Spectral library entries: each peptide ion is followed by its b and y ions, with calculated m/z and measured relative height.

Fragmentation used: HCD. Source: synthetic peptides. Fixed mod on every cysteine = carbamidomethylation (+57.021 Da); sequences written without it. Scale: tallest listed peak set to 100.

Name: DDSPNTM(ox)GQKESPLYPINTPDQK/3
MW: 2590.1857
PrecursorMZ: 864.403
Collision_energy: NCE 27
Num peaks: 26
231.061 4 b2
275.171 4 y2
318.093 3 b3
456.743 30 y8(2+)
487.251 8 y4
538.275 14 y9(2+)
588.299 6 y5
643.343 13 y11(2+)
653.764 4 b12(2+)
702.342 7 y6
758.833 11 b14(2+)
777.272 3 b7
815.426 8 y7
840.365 17 b15(2+)
907.968 7 y16(2+)
912.479 100 y8
962.352 4 b9
981.485 3 y17(2+)
1075.542 18 y9
1137.557 6 y20(2+)
1188.626 6 y10
1219.490 4 b11
1285.679 8 y11
1306.522 11 b12
1516.658 6 b14
1679.722 4 b15

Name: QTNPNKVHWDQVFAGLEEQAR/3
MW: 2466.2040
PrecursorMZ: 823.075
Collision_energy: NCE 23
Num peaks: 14
230.114 22 b2
610.794 22 b10(2+)
632.300 22 y5
674.823 33 b11(2+)
724.357 56 b12(2+)
797.892 33 b13(2+)
802.405 78 y7
833.410 33 b14(2+)
843.405 22 y14(2+)
873.442 67 y8
1020.511 100 y9
1062.535 44 y18(2+)
1119.579 44 y10
1362.665 11 y12

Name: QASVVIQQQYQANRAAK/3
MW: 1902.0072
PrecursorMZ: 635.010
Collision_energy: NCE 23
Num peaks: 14
147.113 1 y1
200.103 13 b2
287.135 2 b3
461.249 1 y8(2+)
525.278 3 y9(2+)
589.307 7 y10(2+)
653.337 38 y11(2+)
709.879 95 y12(2+)
758.427 2 y7
759.413 100 y13(2+)
808.947 13 y14(2+)
852.463 55 y15(2+)
887.982 10 y16(2+)
921.490 2 y8

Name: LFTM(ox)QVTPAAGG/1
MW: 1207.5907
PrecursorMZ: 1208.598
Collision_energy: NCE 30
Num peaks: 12
261.160 10 b2
275.135 6 y4
362.207 27 b3
372.188 100 y5
473.235 72 y6
509.243 31 b4
572.304 8 y7
637.301 68 b5
736.370 45 b6
837.417 38 b7
1005.507 9 b9
1076.544 9 b10

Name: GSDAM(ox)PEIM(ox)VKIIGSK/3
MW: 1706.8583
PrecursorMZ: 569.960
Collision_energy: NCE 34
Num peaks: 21
145.061 7 b2
147.113 10 y1
234.145 6 y2
260.088 17 b3
291.166 16 y3
331.125 12 b4
404.250 11 y4
446.270 3 y8(2+)
478.160 5 b5
502.812 15 y9(2+)
517.334 8 y5
567.334 6 y10(2+)
615.860 100 y11(2+)
645.429 9 y6
689.378 8 y12(2+)
724.896 2 y13(2+)
744.498 8 y7
891.533 8 y8
1004.617 8 y9
1133.660 3 y10
1230.713 6 y11

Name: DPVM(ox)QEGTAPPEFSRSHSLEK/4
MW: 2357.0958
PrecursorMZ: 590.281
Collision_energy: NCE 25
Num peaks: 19
147.113 1 y1
213.087 1 b2
439.558 1 y11(3+)
459.191 3 b4
471.909 69 y12(3+)
472.251 36 y8(2+)
495.588 2 y13(3+)
545.786 2 y9(2+)
587.249 4 b5
610.307 2 y10(2+)
658.833 46 y11(2+)
707.360 100 y12(2+)
716.292 3 b6
742.878 15 y13(2+)
773.313 4 b7
793.402 5 y14(2+)
821.913 6 y15(2+)
874.361 10 b8
945.398 10 b9

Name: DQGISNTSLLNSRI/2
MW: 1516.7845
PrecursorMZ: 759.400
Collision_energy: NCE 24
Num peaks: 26
244.093 41 b2
288.203 5 y2
301.114 74 b3
375.235 14 y3
414.198 33 b4
489.278 33 y4
501.230 8 b5
552.804 2 y10(2+)
602.362 27 y5
609.346 2 y11(2+)
615.273 4 b6
637.857 9 y12(2+)
693.852 6 b13(2+)
701.886 3 y13(2+)
715.446 15 y6
716.321 9 b7
802.478 29 y7
803.353 2 b8
903.526 21 y8
916.437 4 b9
1017.569 24 y9
1029.521 5 b10
1104.601 100 y10
1143.564 2 b11
1217.685 5 y11
1274.706 21 y12

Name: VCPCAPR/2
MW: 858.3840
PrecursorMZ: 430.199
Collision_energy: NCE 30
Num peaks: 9
175.119 1 y1
260.106 14 b2
272.172 3 y2
300.650 28 y5(2+)
343.209 4 y3
380.665 6 y6(2+)
503.239 8 y4
600.292 100 y5
760.323 2 y6

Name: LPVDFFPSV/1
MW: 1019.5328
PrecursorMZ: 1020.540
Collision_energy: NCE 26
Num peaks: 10
211.144 4 b2
302.171 27 y3
310.213 3 b3
425.239 14 b4
449.239 21 y4
572.308 33 b5
719.376 100 b6
816.429 5 b7
903.461 6 b8
907.456 5 y8

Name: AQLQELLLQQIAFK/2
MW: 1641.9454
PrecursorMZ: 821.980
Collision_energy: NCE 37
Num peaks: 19
147.113 16 y1
200.103 100 b2
294.181 20 y2
313.187 26 b3
365.218 27 y3
441.246 9 b4
478.302 19 y4
570.288 6 b5
606.361 15 y5
683.372 4 b6
734.420 14 y6
796.456 3 b7
847.504 22 y7
909.540 1 b8
960.588 16 y8
1073.672 10 y9
1202.714 9 y10
1330.773 3 y11
1443.857 2 y12

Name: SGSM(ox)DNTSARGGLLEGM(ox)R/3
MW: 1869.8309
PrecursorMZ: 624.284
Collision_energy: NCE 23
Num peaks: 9
508.218 14 y4
581.803 43 y11(2+)
621.302 29 y5
625.775 14 b13(2+)
632.327 43 y12(2+)
689.349 57 y13(2+)
746.862 100 y14(2+)
820.380 29 y15(2+)
863.896 14 y16(2+)

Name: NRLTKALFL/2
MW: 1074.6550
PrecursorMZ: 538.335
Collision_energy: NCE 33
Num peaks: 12
132.102 27 y1
271.151 12 b2
279.170 100 y2
342.711 29 b6(2+)
384.235 9 b3
399.253 46 b7(2+)
472.787 17 b8(2+)
485.283 32 b4
613.378 61 b5
684.415 88 b6
797.499 99 b7
944.568 7 b8